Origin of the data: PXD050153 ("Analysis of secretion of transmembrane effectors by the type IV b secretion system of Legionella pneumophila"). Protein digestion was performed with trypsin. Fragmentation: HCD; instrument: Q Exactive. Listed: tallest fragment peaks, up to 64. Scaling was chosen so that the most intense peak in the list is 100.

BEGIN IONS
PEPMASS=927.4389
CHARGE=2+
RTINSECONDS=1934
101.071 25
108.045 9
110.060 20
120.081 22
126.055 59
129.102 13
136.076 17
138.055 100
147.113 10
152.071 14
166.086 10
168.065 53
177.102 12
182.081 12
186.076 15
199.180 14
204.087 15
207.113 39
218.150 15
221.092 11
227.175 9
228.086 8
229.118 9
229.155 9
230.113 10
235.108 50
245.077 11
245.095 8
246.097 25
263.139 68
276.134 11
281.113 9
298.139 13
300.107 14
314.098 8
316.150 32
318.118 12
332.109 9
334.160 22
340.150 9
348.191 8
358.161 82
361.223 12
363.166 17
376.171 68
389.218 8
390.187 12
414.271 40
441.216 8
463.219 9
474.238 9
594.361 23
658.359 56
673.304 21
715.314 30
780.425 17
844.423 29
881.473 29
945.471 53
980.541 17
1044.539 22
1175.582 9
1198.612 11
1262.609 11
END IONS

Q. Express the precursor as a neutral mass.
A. It is 1852.863 Da, since (m/z − 1.00728) × 2 gives that value.

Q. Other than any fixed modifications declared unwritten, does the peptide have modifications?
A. Yes. Modification entry: oxidation on M13.

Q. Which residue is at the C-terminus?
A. K = lysine.

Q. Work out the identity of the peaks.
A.
m/z 147.11: y1
m/z 218.15: y2
m/z 414.27: y4
m/z 658.36: y6
m/z 844.42: y8
m/z 945.47: y9
m/z 1044.54: y10
m/z 1175.58: y11
m/z 1262.61: y12
m/z 235.11: b2
m/z 348.19: b3
m/z 463.22: b4
m/z 129.10: y1-H2O
m/z 594.36: y6-CH4SO
m/z 780.43: y8-CH4SO
m/z 881.47: y9-CH4SO
m/z 980.54: y10-CH4SO
m/z 1198.61: y12-CH4SO
m/z 207.11: a2
m/z 314.10: internal-DES-H2O
m/z 332.11: internal-DES
m/z 340.15: internal-IDE-H2O
m/z 358.16: internal-IDE
m/z 441.22: internal-PM[+15.9949]PV
m/z 120.08: imm F

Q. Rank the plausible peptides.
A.
* SFIDESMVTGEPM[+15.9949]PVAK	confident, 99%

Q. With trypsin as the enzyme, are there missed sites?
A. None present.

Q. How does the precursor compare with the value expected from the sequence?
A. Since the calculated m/z is 927.4366, the error works out to +2.5 ppm.